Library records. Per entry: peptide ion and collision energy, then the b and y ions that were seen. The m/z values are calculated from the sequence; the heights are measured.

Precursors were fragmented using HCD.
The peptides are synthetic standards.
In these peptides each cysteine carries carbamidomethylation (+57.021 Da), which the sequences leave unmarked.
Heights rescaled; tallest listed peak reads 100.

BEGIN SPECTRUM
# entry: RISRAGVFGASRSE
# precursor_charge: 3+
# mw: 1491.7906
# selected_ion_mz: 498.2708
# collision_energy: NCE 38
MZ & RelativeIntensity & Ion \\
148.060 & 27 & y1 \\
235.092 & 25 & y2 \\
257.166 & 20 & b4++ \\
270.192 & 6 & b2 \\
292.685 & 2 & b5++ \\
321.196 & 8 & b6++ \\
357.224 & 8 & b3 \\
370.730 & 6 & b7++ \\
377.180 & 8 & y7++ \\
391.194 & 6 & y3 \\
444.264 & 8 & b8++ \\
472.775 & 22 & b9++ \\
478.226 & 18 & y4 \\
490.743 & 2 & y10++ \\
508.293 & 35 & b10++ \\
549.263 & 24 & y5 \\
551.809 & 29 & b11++ \\
606.284 & 100 & y6 \\
612.310 & 27 & y12++ \\
668.852 & 33 & y13++ \\
753.353 & 73 & y7 \\
852.421 & 4 & y8 \\
909.442 & 12 & y9 \\
980.480 & 10 & y10 \\
END SPECTRUM

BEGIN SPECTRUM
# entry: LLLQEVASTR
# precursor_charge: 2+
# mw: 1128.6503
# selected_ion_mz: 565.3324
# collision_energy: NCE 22
MZ & RelativeIntensity & Ion \\
175.119 & 5 & y1 \\
227.175 & 92 & b2 \\
276.167 & 6 & y2 \\
340.259 & 27 & b3 \\
363.199 & 24 & y3 \\
395.706 & 12 & y7++ \\
434.236 & 39 & y4 \\
452.248 & 100 & y8++ \\
468.318 & 14 & b4 \\
508.790 & 14 & y9++ \\
533.304 & 36 & y5 \\
597.361 & 13 & b5 \\
662.347 & 61 & y6 \\
696.429 & 11 & b6 \\
767.466 & 6 & b7 \\
790.405 & 67 & y7 \\
854.498 & 2 & b8 \\
903.489 & 78 & y8 \\
1016.573 & 6 & y9 \\
END SPECTRUM

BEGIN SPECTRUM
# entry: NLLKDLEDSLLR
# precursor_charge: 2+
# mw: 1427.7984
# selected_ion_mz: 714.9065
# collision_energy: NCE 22
MZ & RelativeIntensity & Ion \\
175.119 & 11 & y1 \\
228.134 & 47 & b2 \\
288.203 & 8 & y2 \\
341.218 & 67 & b3 \\
469.313 & 6 & b4 \\
488.319 & 67 & y4 \\
544.801 & 50 & y9++ \\
584.340 & 31 & b5 \\
601.343 & 92 & y10++ \\
603.346 & 39 & y5 \\
657.885 & 8 & y11++ \\
732.389 & 36 & y6 \\
826.467 & 17 & b7 \\
845.473 & 33 & y7 \\
941.494 & 58 & b8 \\
960.500 & 100 & y8 \\
1088.595 & 69 & y9 \\
1201.679 & 36 & y10 \\
END SPECTRUM

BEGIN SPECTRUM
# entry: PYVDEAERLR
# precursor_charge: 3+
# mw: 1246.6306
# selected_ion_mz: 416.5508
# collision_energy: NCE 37
MZ & RelativeIntensity & Ion \\
175.119 & 54 & y1 \\
222.656 & 19 & y3++ \\
261.123 & 15 & b2 \\
287.177 & 2 & y4++ \\
288.203 & 18 & y2 \\
322.696 & 42 & y5++ \\
387.217 & 100 & y6++ \\
444.304 & 9 & y3 \\
444.730 & 32 & y7++ \\
494.265 & 65 & y8++ \\
573.347 & 2 & y4 \\
575.796 & 72 & y9++ \\
644.384 & 8 & y5 \\
773.426 & 9 & y6 \\
888.453 & 16 & y7 \\
987.522 & 2 & y8 \\
END SPECTRUM

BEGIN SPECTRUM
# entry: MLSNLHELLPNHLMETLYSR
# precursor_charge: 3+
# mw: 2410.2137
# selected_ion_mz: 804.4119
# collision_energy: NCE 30
MZ & RelativeIntensity & Ion \\
175.119 & 11 & y1 \\
245.132 & 22 & b2 \\
262.151 & 3 & y2 \\
425.214 & 3 & y3 \\
446.207 & 3 & b4 \\
559.291 & 3 & b5 \\
575.290 & 28 & y9++ \\
639.346 & 22 & y5 \\
680.838 & 38 & y11++ \\
696.350 & 9 & b6 \\
700.361 & 18 & b12++ \\
737.380 & 12 & y12++ \\
756.903 & 3 & b13++ \\
768.389 & 33 & y6 \\
793.922 & 3 & y13++ \\
825.392 & 13 & b7 \\
858.443 & 4 & y14++ \\
899.429 & 100 & y7 \\
926.972 & 18 & y15++ \\
938.476 & 29 & b8 \\
1012.513 & 57 & y8 \\
1051.560 & 34 & b9 \\
1075.542 & 4 & b18++ \\
1084.052 & 13 & y18++ \\
1149.572 & 9 & y9 \\
1262.656 & 19 & b11 \\
1263.615 & 12 & y10 \\
1360.668 & 42 & y11 \\
1473.752 & 4 & y12 \\
1586.836 & 4 & y13 \\
END SPECTRUM

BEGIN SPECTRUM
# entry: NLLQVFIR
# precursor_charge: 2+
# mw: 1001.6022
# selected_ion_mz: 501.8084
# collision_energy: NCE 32
MZ & RelativeIntensity & Ion \\
175.119 & 14 & y1 \\
228.134 & 29 & b2 \\
288.203 & 4 & y2 \\
341.218 & 18 & b3 \\
435.271 & 17 & y3 \\
534.340 & 28 & y4 \\
662.398 & 73 & y5 \\
775.482 & 100 & y6 \\
END SPECTRUM

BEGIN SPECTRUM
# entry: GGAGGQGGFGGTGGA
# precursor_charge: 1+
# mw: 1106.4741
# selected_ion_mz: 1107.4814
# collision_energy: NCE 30
MZ & RelativeIntensity & Ion \\
243.109 & 57 & b4 \\
300.130 & 45 & b5 \\
305.146 & 36 & y4 \\
419.188 & 54 & y6 \\
428.189 & 49 & b6 \\
566.257 & 52 & y7 \\
680.300 & 100 & y9 \\
689.300 & 96 & b9 \\
904.391 & 59 & b12 \\
END SPECTRUM

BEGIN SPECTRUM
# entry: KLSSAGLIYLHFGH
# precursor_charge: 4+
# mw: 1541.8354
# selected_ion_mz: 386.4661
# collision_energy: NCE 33
MZ & RelativeIntensity & Ion \\
156.077 & 100 & y1 \\
213.098 & 30 & y2 \\
242.186 & 6 & b2 \\
249.116 & 35 & y4++ \\
296.157 & 1 & y7+++ \\
305.658 & 21 & y5++ \\
329.218 & 6 & b3 \\
360.167 & 54 & y3 \\
387.190 & 38 & y6++ \\
416.250 & 25 & b4 \\
443.732 & 17 & y7++ \\
487.287 & 6 & b5 \\
497.226 & 58 & y4 \\
500.274 & 3 & y8++ \\
528.785 & 2 & y9++ \\
544.309 & 23 & b6 \\
610.310 & 33 & y5 \\
657.393 & 4 & b7 \\
773.373 & 24 & y6 \\
886.457 & 4 & y7 \\
END SPECTRUM